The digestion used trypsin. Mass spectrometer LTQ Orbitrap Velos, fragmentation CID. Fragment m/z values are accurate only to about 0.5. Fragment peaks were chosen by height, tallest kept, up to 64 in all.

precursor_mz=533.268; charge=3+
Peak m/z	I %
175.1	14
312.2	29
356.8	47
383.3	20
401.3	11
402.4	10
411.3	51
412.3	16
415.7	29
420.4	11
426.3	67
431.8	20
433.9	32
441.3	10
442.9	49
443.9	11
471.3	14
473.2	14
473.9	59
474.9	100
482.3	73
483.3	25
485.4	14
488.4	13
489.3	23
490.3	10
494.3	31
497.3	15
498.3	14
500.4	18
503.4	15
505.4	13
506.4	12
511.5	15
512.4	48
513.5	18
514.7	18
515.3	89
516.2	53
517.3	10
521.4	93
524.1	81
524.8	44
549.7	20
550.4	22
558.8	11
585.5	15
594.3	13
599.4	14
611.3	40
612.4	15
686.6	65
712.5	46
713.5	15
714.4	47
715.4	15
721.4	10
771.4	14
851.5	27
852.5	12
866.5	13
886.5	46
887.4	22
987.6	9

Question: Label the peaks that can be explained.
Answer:
y1+: 175.1
y2+: 312.2
y6++: 356.8
b3+: 383.3
y3+: 411.3
y3+ iso1: 412.3
y8++: 442.9
y4+: 482.3
y4+ iso1: 483.3
b9-H2O++: 485.4
b9++ or b4-H2O+: 494.3
y9++: 500.4
b4+: 512.4
b4+ iso1: 513.5
b10++: 558.8
b11-H2O++: 585.5
b11++ or y5-NH3+: 594.3
b5+: 599.4
y5+: 611.3
y5+ iso1: 612.4
y6+: 712.5
y6+ iso1: 713.5
b6+: 714.4
b6+ iso1: 715.4
y13++: 721.4
b7+: 771.4
y8-H2O+: 866.5
b8+: 886.5
b8+ iso1: 887.4
b9+: 987.6

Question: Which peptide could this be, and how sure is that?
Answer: RLIESDGDTEAVHR
Probability: 0.99

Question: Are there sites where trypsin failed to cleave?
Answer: 1, after R1.

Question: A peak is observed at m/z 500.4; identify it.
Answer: mz=500.4; ion=y9++; description=the last 9 residues (DGDTEAVHR), charge 2+

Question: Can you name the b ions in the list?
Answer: b3, b4, b5, b6, b7, b8, b9 and b10.